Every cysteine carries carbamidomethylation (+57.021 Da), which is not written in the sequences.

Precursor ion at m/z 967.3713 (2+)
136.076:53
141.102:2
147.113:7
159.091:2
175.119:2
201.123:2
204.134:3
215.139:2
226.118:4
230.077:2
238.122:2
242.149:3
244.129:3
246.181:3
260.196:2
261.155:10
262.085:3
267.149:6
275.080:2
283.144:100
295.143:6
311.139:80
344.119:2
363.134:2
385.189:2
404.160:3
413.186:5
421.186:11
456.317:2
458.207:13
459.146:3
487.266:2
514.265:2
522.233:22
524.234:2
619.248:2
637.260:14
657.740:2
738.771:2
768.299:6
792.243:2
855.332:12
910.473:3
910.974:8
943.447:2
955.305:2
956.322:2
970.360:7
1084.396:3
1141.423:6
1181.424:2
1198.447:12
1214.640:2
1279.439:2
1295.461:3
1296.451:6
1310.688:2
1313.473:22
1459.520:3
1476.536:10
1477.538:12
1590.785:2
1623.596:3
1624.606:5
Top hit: YFFYN[+0.9840]GGNDSMDTCNK
Assignment confidence: high, 99%
PTMs: deamidation on N5
Elemental formula: C83H112N20O30S2
Mass error: -0.7 ppm
Backbone bonds with an ion: 14 of 15
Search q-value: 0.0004
Fragment annotation:
- a2, 283.144
- b2, 311.139
- Y immonium, 136.076
- y12, 1313.473
- y4, 522.233
- y5, 637.260
- b3, 458.207
- y7, 855.332
- y13 13C, 1477.538
- y11, 1198.447
- y3, 421.186
- y13, 1476.536
- y2, 261.155
- y1, 147.113
- y8, 970.360
- y12-NH3, 1296.451
- int(FF-CO), 267.149
- y6, 768.299
- int(FF), 295.143
- y10, 1141.423
- y14 13C, 1624.606
- y12-H2O, 1295.461
- y13-NH3, 1459.520
- y3-NH3, 404.160
- y14, 1623.596
- int(TC), 262.085
- y2-NH3, 244.129
- y9, 1084.396
- int(N[+0.9840]GGN), 344.119
- y13 2+, 738.771
- y11-NH3, 1181.424
- int(CN), 275.080
- int(ND), 230.077
- y5-H2O, 619.248

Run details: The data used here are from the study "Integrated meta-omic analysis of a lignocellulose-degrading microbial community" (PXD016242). The sample: organism: SEM1b microbial consortium (Ruminiclostridium thermocellum, Coprothermobacter proteolyticus, Methanothermobacter thermautotrophicus and others); material: cells from culture; medium: spruce cellulose medium; time: 13 h. Proteins were digested with trypsin. Mass spectrometer Q Exactive, fragmentation HCD.